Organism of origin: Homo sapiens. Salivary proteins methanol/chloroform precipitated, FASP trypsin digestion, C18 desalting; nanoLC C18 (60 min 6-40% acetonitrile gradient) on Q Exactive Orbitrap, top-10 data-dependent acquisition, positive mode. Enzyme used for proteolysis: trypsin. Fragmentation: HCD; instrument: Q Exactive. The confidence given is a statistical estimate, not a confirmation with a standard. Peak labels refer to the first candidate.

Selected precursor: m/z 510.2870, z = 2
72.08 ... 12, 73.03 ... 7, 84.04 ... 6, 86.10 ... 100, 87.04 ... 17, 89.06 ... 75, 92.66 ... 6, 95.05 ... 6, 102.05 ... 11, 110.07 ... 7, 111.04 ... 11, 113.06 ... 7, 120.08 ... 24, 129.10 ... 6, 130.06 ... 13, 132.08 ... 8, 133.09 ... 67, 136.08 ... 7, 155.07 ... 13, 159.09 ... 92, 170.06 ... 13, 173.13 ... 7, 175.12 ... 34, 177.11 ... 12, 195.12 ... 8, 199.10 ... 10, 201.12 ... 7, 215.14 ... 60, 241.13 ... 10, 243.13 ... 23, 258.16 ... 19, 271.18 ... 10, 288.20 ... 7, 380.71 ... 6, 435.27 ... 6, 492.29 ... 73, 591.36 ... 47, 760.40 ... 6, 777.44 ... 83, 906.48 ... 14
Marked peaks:
86.10  imm L/I
159.09  imm W
777.44  y6+
492.29  y4+
215.14  a2+
591.36  y5+
175.12  y1+
120.08  imm F
243.13  b2+
906.48  y7+
72.08  imm V
102.05  imm E
271.18  y2-NH3+
288.20  y2+
84.04  imm E-H2O
435.27  y3+
380.71  y6-NH3++
Peptide candidates:
#1 LEWVGFIR, probability 99%
Modified residues: none; Molecular formula: C50H74N12O11; Intensity explained: 64%; Bonds covered: 7 of 7; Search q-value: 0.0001; Termini: one end was not made by the enzyme; Residues whose order the peaks leave open: none